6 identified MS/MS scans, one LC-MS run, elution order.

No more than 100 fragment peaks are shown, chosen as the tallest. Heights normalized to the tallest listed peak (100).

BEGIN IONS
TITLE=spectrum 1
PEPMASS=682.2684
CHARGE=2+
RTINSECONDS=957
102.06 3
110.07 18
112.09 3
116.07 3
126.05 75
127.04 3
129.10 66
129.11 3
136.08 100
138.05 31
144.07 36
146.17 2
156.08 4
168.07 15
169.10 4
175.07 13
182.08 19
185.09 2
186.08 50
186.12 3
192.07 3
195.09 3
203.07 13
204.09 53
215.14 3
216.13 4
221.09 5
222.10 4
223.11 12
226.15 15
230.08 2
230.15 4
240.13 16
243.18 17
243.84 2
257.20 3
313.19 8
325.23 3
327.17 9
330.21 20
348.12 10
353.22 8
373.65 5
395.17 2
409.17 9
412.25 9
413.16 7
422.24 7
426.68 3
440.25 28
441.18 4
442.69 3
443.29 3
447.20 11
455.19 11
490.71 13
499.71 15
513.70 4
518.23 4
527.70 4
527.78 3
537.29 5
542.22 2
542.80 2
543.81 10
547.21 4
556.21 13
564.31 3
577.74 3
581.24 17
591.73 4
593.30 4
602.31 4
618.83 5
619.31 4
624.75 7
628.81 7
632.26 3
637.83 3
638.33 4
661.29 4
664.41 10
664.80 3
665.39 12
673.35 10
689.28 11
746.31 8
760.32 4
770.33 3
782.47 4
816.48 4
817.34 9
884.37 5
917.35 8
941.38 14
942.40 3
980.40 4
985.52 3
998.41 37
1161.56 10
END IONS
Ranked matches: {"DSYGGGGHDAHGAY": "almost certain"}
Chemical formula: C57H74N18O22 | Bond coverage: 11 of 13 | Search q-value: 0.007 | Source protein: Uncharacterized protein LOC103518989 (LOC103518989, A0A1S3DI88) | Taxon: Diaphorina citri | Precursor neutral mass: 1362.522 Da
Marked peaks: immonium H (110.07), immonium Y (136.08), a(2) (175.07), y(1) (182.08), b(2) (203.07), b(3)-H2O (348.12), y(9)^2 (442.69), y(4) (447.20), y(11)-H2O^2 (490.71), y(11)^2 (499.71), y(5) (518.23), b(11)^2 (527.70), b(12)-H2O^2 (547.21), b(12)^2 (556.21), y(12)^2 (581.24), b(13)^2 (591.73), y(13)^2 (624.75), y(7) (770.33), y(9) (884.37), b(10) (917.35), y(10) (941.38), y(11)-H2O (980.40), y(11) (998.41)

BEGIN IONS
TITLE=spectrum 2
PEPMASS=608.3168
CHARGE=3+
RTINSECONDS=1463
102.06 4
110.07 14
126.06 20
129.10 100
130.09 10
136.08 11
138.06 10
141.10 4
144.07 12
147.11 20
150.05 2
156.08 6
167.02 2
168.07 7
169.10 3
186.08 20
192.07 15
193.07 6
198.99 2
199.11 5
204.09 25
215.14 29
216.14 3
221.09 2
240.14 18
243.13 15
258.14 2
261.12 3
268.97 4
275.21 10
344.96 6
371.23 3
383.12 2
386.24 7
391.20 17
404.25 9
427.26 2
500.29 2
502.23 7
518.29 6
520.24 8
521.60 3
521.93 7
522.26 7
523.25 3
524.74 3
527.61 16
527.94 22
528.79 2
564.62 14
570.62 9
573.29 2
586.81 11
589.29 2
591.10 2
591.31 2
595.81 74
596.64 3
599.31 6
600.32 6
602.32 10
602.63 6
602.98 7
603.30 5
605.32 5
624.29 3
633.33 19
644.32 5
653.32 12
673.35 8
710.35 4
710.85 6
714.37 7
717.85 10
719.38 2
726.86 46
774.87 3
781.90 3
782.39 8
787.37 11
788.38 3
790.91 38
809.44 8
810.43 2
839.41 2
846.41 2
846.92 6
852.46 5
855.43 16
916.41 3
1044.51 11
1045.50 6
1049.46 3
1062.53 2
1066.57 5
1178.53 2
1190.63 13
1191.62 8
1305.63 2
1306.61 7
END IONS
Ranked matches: {"IEKFDPTYRPGDEKK": "almost certain"}
Chemical formula: C82H127N21O26 | Bond coverage: 9 of 14 | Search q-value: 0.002 | Source protein: Uncharacterized protein LOC103515486 (LOC103515486, A0A1S3DC36) | Taxon: Diaphorina citri | Precursor neutral mass: 1821.929 Da
Marked peaks: immonium E (102.06), y(1)-H2O (129.10), y(1)-NH3 (130.09), immonium Y (136.08), y(1) (147.11), internal PT (199.11), a(2) (215.14), internal EK-H2O (240.14), b(2) (243.13), internal EK (258.14), y(2) (275.21), b(3) (371.23), y(3)-H2O (386.24), internal KFD (391.20), y(3) (404.25), b(4)-H2O (500.29), b(4) (518.29), internal EKFD (520.24), y(13)^3 (527.61), y(13)^3 M+1 (527.94), y(14)^3 (570.62), y(10)-H2O^2 (586.81), y(10)^2 (595.81), p-H2O^3 (602.32), p-NH3^3 (602.63), b(5) (633.33), b(11)-NH3^2 (644.32), y(11)^2 (653.32), y(6) (673.35), b(12)^2 (710.35), b(12)^2 M+1 (710.85), y(12)-H2O^2 (717.85), y(12)^2 (726.86), b(13)^2 (774.87), y(13)-H2O^2 (781.90), y(13)-NH3^2 (782.39), y(13)^2 (790.91), y(14)-NH3^2 (846.92), y(14)^2 (855.43), y(10) (1190.63), y(11) (1305.63)

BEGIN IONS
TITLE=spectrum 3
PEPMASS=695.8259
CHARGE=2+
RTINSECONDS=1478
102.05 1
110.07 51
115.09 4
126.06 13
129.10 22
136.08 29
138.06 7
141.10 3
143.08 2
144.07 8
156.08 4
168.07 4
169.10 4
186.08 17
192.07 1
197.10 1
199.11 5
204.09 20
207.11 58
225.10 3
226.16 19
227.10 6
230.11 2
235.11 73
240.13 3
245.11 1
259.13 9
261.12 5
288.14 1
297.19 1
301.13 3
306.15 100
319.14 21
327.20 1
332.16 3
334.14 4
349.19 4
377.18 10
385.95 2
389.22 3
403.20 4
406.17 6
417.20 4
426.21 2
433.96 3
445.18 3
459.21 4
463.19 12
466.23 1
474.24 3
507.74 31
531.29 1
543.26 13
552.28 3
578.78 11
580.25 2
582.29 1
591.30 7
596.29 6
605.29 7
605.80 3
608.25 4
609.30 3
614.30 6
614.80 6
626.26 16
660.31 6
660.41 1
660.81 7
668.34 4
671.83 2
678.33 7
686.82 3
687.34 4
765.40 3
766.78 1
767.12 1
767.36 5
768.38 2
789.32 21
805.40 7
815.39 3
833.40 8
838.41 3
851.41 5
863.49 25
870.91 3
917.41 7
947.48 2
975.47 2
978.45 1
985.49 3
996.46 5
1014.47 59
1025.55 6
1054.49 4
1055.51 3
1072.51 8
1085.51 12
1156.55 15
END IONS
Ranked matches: {"AYAAPKYYGSHY": "almost certain"}
Chemical formula: C67H87N15O18 | Bond coverage: 11 of 11 | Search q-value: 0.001 | Precursor neutral mass: 1389.637 Da
Marked peaks: immonium H (110.07), internal AA-CO (115.09), immonium Y (136.08), internal AP-CO (141.10), internal AA (143.08), internal AP (169.10), internal SH-CO (197.10), a(2) (207.11), internal SH (225.10), internal PK (226.16), b(2) (235.11), internal AAP (240.13), b(3)-H2O (288.14), internal APK (297.19), y(2)-H2O (301.13), b(3) (306.15), y(2) (319.14), a(4) (349.19), b(4) (377.18), internal PKY (389.22), y(3) (406.17), y(4)-H2O (445.18), y(7)^2 (459.21), y(4) (463.19), b(5) (474.24), y(8)^2 (507.74), y(9)^2 (543.26), internal PKYY (552.28), y(10)^2 (578.78), b(11)-H2O^2 (596.29), b(11)^2 (605.29), y(5)-H2O (608.25), internal PKYYG (609.30), y(5) (626.26), y(11)^2 (660.31), y(11)^2 M+1 (660.81), p-H2O^2 (686.82), b(7) (765.40), y(6) (789.32), y(7) (917.41), y(8)-H2O (996.46), y(8) (1014.47), b(10) (1072.51), y(9) (1085.51), y(10) (1156.55)

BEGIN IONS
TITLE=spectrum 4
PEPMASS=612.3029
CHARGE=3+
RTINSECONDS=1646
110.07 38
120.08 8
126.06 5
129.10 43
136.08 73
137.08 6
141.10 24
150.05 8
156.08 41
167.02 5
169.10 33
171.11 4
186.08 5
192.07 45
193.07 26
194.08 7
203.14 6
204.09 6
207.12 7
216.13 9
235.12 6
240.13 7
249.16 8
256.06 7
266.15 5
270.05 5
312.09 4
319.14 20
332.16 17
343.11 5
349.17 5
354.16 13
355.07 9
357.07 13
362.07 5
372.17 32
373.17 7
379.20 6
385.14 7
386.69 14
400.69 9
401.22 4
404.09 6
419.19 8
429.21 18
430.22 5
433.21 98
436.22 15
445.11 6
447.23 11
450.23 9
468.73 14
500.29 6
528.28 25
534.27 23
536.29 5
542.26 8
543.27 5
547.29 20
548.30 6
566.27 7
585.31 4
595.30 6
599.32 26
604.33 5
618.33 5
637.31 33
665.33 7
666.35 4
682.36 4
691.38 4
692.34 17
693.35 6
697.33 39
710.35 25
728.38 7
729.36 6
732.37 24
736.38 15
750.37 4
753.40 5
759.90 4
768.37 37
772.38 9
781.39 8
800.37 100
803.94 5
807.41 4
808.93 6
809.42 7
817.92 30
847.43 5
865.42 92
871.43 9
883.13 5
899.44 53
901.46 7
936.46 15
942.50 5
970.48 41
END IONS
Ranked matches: {"AYHPPAYVAPAYSKYH": "almost certain"}
Chemical formula: C89H119N21O22 | Bond coverage: 12 of 15 | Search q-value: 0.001 | Source protein: Uncharacterized protein LOC103515362 (LOC103515362, A0A1S3DBS1) | Taxon: Diaphorina citri | Precursor neutral mass: 1833.887 Da
Marked peaks: immonium H (110.07), immonium Y (136.08), immonium Y M+1 (137.08), internal PA-CO (141.10), y(1) (156.08), internal PA (169.10), a(2) (207.12), internal SK (216.13), internal HP (235.12), internal APA (240.13), y(2) (319.14), internal PAY (332.16), y(5)^2 (349.17), b(3)-H2O (354.16), b(3) (372.17), b(7)^2 (400.69), internal PAYS (419.19), internal PPAY (429.21), y(7)^2 (433.21), y(3) (447.23), b(8)^2 (450.23), y(8)^2 (468.73), internal PPAYV (528.28), y(4) (534.27), internal YSKY (542.26), internal PAYSK (547.29), b(5) (566.27), internal PPAYVA (599.32), b(6) (637.31), y(5) (697.33), internal PAYSKY (710.35), y(13)^2 (732.37), y(6) (768.37), a(7) (772.38), b(7) (800.37), y(7) (865.42), b(8) (899.44), y(8) (936.46), b(9) (970.48)

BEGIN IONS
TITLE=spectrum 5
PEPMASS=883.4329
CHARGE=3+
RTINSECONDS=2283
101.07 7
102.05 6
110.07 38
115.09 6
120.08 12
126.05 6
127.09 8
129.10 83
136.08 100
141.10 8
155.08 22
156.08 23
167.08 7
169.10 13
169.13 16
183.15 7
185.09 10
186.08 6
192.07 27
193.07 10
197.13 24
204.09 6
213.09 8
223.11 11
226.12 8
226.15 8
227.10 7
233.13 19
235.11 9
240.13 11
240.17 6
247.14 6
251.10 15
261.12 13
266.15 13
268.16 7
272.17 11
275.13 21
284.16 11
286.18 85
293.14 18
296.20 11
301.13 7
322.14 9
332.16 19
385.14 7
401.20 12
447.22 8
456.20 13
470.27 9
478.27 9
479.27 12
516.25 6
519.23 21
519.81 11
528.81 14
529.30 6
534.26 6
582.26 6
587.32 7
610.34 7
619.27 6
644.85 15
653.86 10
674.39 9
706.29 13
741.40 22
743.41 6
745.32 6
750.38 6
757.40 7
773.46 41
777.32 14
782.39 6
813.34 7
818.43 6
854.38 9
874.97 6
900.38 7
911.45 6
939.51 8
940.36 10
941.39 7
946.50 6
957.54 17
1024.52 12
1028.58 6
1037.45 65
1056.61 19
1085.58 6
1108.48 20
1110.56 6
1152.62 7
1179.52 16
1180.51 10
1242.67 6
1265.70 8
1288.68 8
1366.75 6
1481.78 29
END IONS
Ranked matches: {"PVVKSYVPSVYSYAAPYASYYHH": "almost certain"}
Chemical formula: C128H174N28O34 | Bond coverage: 17 of 22 | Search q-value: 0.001 | Source protein: Cuticle protein 12.5-like (LOC103511709, A0A1S3D5E8) | Taxon: Diaphorina citri | Precursor neutral mass: 2647.277 Da
Marked peaks: immonium H (110.07), immonium Y (136.08), internal AP-CO (141.10), y(1) (156.08), internal PS-H2O (167.08), internal AP (169.10), a(2) (169.13), internal PS (185.09), b(2) (197.13), internal SY-CO (223.11), internal PY-CO (233.13), internal YA (235.11), internal AAP (240.13), internal SY (251.10), internal PY (261.12), internal VPS-H2O (266.15), y(2)-H2O (275.13), internal VPS (284.16), y(2) (293.14), b(3) (296.20), internal YH (301.13), internal SYA (322.14), internal APY (332.16), internal SYVP (447.22), y(3) (456.20), b(9)-H2O^2 (470.27), internal VKSY (478.27), b(9)^2 (479.27), y(8)^2 (519.23), b(10)-H2O^2 (519.81), b(10)^2 (528.81), internal PSVYS (534.26), internal PYASY (582.26), b(11)^2 (610.34), y(4) (619.27), b(12)-H2O^2 (644.85), b(12)^2 (653.86), b(6) (674.39), y(5) (706.29), internal PYASYY (745.32), b(7) (773.46), y(6) (777.32), b(9) (957.54), y(8) (1037.45), b(10) (1056.61), y(9) (1108.48), y(10) (1179.52)

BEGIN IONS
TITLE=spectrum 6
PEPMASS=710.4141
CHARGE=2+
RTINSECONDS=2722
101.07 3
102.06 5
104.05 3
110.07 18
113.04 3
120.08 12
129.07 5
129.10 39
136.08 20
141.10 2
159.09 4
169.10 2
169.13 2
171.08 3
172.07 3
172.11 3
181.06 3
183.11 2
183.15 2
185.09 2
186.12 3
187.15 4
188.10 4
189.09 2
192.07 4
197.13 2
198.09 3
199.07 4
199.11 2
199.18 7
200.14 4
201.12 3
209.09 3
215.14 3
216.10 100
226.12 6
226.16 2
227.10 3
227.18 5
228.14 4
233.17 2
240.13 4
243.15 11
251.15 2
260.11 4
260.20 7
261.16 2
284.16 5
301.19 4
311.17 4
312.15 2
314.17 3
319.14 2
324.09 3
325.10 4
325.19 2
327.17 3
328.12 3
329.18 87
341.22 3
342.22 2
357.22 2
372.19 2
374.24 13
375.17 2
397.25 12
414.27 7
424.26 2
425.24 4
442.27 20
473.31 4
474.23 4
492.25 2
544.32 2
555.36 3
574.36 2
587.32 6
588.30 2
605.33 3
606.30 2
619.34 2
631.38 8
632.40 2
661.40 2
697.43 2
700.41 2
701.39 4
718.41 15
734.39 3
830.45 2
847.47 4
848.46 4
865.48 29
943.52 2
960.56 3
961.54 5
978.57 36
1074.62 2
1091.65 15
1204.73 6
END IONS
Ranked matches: {"TNLIIFSGTVNKL": "almost certain"}
Chemical formula: C65H110N16O19 | Bond coverage: 10 of 12 | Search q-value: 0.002 | Source protein: Uncharacterized protein LOC113471532 (LOC113471532, A0A3Q0JIL5) | Taxon: Diaphorina citri | Precursor neutral mass: 1418.814 Da
Marked peaks: immonium F (120.08), internal TV-H2O (183.11), a(2) (188.10), b(2)-H2O (198.09), b(2)-NH3 (199.07), internal LI-CO (199.18), internal NL-CO (200.14), internal TV (201.12), b(2) (216.10), internal LI (227.18), internal NL (228.14), internal IF-CO (233.17), internal NK (243.15), y(2) (260.20), internal IF (261.16), a(3) (301.19), b(3)-H2O (311.17), b(3)-NH3 (312.15), b(3) (329.18), internal NLI (341.22), internal VNK (342.22), y(3)-NH3 (357.22), internal GTVN (372.19), y(3) (374.24), a(4) (414.27), b(4)-H2O (424.26), b(4)-NH3 (425.24), b(4) (442.27), y(4) (473.31), b(5) (555.36), y(5) (574.36), y(6) (631.38), y(7)-H2O (700.41), y(7)-NH3 (701.39), y(7) (718.41), y(8)-H2O (847.47), y(8)-NH3 (848.46), y(8) (865.48), y(9)-H2O (960.56), y(9)-NH3 (961.54), y(9) (978.57), y(10)-NH3 (1074.62), y(10) (1091.65), y(11) (1204.73)

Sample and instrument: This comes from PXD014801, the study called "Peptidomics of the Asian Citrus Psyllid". The sample was prepared from Diaphorina citri. Digestion protocol: none (no protease). Measurements were performed with Orbitrap Fusion Lumos as the instrument.